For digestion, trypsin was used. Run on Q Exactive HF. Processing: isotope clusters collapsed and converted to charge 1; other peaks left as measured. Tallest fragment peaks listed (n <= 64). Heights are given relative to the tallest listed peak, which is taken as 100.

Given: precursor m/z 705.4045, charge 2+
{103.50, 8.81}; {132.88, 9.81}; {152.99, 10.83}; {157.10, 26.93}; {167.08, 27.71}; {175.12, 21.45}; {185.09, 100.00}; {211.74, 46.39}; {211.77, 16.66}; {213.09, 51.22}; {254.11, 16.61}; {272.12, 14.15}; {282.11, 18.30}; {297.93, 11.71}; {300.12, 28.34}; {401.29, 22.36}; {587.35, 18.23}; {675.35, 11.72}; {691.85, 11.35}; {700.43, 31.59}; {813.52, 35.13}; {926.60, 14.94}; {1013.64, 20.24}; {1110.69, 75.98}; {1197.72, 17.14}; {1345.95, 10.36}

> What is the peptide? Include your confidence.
{"DPSPSLLIADLLR": "99%"}

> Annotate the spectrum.
175.12	y1
185.09	a2
213.09	b2
272.12	a3
282.11	b3-H2O
300.12	b3
401.29	y3
587.35	y5
700.43	y6
813.52	y7
926.60	y8
1013.64	y9
1110.69	y10
1197.72	y11

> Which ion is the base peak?
The peak at m/z 185.09 is assigned to a2, which represents the first 2 residues (DP), charge 1+, minus CO.

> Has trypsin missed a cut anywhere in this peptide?
Missed sites: 0.

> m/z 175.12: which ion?
The peak at m/z 175.12 is assigned to y1, which represents the last residue (R), charge 1+.